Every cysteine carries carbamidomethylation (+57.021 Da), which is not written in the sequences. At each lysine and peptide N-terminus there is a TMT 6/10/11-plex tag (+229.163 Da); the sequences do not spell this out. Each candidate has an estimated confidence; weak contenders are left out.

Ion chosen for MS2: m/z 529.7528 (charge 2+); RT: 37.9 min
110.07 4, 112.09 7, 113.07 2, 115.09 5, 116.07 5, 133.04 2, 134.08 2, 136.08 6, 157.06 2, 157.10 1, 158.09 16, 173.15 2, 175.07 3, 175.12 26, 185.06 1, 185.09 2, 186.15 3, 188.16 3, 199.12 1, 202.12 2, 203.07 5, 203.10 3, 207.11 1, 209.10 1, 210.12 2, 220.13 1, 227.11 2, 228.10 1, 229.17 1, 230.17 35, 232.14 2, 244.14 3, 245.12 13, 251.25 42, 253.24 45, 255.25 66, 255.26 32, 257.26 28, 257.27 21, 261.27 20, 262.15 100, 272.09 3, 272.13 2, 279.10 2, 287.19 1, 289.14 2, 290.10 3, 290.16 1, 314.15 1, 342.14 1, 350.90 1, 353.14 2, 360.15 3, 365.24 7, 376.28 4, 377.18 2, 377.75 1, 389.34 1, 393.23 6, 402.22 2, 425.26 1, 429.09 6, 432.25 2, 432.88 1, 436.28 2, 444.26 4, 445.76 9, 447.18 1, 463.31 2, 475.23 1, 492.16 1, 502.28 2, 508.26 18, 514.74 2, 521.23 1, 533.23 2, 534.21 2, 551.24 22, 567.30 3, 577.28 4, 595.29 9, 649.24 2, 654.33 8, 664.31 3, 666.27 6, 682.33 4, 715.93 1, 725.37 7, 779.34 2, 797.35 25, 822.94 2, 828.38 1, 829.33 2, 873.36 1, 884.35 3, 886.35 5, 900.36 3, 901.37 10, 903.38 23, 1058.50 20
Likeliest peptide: YDSSDSR
Estimated confidence: 0.99
Modified residues: only the fixed ones
Theoretical neutral mass: 1057.4879 Da
Backbone bonds with an ion: 6 of 6
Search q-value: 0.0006
From protein: Clathrin interactor 1a (A0A3Q2CV49)
Protein positions: 177-183
Taxon: Cyprinodon variegatus
Neutral mass: 1057.491 Da
Order not fixed by the main ion series: none
What each peak is: imm. R-NH3 = 112.09 | imm. Y = 136.08 | y1-NH3 = 158.09 | y1 = 175.12 | whole tag = 230.17 | y2-H2O = 244.14 | y2-NH3 = 245.12 | y2 = 262.15 | internal DSS-H2O = 272.09 | internal DSS = 290.10 | y3-NH3 = 360.15 | a1 = 365.24 | y3 = 377.18 | b1 = 393.23 | y4-NH3 = 447.18 | b2 = 508.26 | prec-NH3^2+ = 521.23 | y5-H2O = 533.23 | y5-NH3 = 534.21 | y5 = 551.24 | a3 = 567.30 | b3-H2O = 577.28 | b3 = 595.29 | y6-NH3 = 649.24 | a4 = 654.33 | b4-H2O = 664.31 | y6 = 666.27 | b4 = 682.33 | b5-H2O = 779.34 | b5 = 797.35 | prec = 1058.50

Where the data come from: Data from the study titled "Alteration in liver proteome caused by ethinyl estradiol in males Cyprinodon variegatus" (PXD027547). Taxon: Cyprinodon variegatus. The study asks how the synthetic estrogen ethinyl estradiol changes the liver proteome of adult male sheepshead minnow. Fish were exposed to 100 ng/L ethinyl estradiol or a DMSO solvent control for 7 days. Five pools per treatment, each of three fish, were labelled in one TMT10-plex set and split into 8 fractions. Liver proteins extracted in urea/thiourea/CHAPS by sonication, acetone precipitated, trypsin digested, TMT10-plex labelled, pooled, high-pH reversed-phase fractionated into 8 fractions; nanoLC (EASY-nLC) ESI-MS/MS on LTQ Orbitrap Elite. Conditions of this sample: run type: fraction series; material: liver; sex: male; TMT mix: 5 ethinyl estradiol 100 ng/L pools and 5 solvent control (DMSO) pools; time: 7 days exposure. The proteins underwent trypsin digestion. What were the spectra measured on? LTQ Orbitrap Elite.